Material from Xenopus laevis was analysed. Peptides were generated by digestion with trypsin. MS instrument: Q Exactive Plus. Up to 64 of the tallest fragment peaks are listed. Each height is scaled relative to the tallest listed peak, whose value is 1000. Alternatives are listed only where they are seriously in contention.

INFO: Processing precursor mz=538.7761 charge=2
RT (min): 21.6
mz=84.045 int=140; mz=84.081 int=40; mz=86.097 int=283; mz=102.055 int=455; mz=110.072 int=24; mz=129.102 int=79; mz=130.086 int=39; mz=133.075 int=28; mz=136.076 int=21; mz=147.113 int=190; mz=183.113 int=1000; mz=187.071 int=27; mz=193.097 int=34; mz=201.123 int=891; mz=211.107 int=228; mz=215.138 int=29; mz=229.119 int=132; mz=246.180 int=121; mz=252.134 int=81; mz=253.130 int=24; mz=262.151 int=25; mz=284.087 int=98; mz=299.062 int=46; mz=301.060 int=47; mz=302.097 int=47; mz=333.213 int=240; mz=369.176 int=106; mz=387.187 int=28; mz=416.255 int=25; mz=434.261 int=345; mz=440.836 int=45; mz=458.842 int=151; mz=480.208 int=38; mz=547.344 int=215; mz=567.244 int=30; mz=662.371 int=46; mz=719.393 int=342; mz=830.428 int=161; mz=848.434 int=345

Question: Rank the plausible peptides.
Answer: EVEGDITSVK (prob. 99%)

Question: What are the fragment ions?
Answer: 147.11 [y1]; 246.18 [y2]; 333.21 [y3]; 434.26 [y4]; 547.34 [y5]; 662.37 [y6]; 719.39 [y7]; 848.43 [y8]; 229.12 [b2]; 129.10 [y1-18]; 130.09 [y1-17]; 830.43 [y8-18]; 211.11 [b2-18]; 102.06 [a1]; 201.12 [a2]; 187.07 [int. EG]; 215.14 [int. IT]; 284.09 [int. EGD-18]; 302.10 [int. EGD]; 387.19 [int. GDIT]; 84.05 [immonium E-18]; 84.08 [immonium K-17]; 86.10 [immonium L/I]

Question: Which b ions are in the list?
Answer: b2.